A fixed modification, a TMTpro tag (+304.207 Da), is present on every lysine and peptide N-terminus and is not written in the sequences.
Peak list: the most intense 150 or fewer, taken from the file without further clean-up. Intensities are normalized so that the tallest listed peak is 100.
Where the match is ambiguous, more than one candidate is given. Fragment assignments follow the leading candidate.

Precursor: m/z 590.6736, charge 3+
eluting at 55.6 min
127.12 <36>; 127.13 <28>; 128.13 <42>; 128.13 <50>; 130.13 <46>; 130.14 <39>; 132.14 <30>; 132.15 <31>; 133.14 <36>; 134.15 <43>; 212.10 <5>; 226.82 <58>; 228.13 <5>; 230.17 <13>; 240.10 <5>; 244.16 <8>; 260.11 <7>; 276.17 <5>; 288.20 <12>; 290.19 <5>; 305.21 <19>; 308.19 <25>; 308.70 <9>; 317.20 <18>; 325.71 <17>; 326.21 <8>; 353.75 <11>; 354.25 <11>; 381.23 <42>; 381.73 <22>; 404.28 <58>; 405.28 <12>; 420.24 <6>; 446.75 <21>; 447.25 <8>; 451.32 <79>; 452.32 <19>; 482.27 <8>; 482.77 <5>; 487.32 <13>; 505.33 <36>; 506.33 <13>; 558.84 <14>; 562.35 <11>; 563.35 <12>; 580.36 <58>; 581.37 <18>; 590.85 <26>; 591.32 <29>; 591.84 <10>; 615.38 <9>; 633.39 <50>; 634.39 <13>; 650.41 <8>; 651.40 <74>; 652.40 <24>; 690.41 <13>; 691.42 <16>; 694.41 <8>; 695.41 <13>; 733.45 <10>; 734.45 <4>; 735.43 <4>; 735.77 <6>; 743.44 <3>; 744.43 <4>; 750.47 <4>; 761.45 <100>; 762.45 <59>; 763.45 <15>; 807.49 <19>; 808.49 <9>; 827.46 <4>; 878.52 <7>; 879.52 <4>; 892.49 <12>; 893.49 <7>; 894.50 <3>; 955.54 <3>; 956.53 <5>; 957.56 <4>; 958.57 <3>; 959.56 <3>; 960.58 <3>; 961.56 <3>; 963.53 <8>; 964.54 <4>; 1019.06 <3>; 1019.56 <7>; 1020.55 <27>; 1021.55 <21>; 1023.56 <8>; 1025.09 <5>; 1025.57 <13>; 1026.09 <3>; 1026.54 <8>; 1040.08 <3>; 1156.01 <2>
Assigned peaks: 451.32 is y1 +K | 580.36 is y2 +E | 651.40 is y3 +A | 750.47 is y4 +V | 807.49 is y5 +G | 878.52 is y6 +A | 404.28 is b1 +V | 505.33 is b2 +T | 633.39 is b3 +Q | 761.45 is b4 +Q | 892.49 is b5 +M | 963.53 is b6 +A | 1020.55 is b7 +G | 562.35 is y2-H2O | 317.20 is y3-H2O(2+) | 487.32 is b2-H2O | 615.38 is b3-H2O | 743.44 is b4-H2O | 744.43 is b4-NH3 | 733.45 is a4 | 228.13 is int. AGV | 260.11 is int. QM | 305.21 is whole tag | 127.12 is tag reporter | 127.13 is tag reporter | 128.13 is tag reporter | 128.13 is tag reporter | 130.13 is tag reporter | 130.14 is tag reporter | 132.14 is tag reporter | 132.15 is tag reporter | 133.14 is tag reporter | 134.15 is tag reporter | 405.28 is b1 13C | 452.32 is y1 13C | 506.33 is b2 13C | 581.37 is y2 13C | 634.39 is b3 13C | 652.40 is y3 13C | 734.45 is a4 13C | 762.45 is b4 13C | 763.45 is b4 13C2 | 808.49 is y5 13C | 879.52 is y6 13C | 893.49 is b5 13C | 964.54 is b6 13C | 1021.55 is b7 13C
Best candidate: VTQQMAGVAEK (near certain)
Modified residues: only the fixed ones
Matched intensity: 69%
Protein's organism: Bdellovibrio bacteriovorus
Precursor neutral mass: 1768.999 Da
Order not fixed by the main ion series: none

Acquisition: Digest: trypsin. Note that the instrument was Orbitrap Fusion Lumos.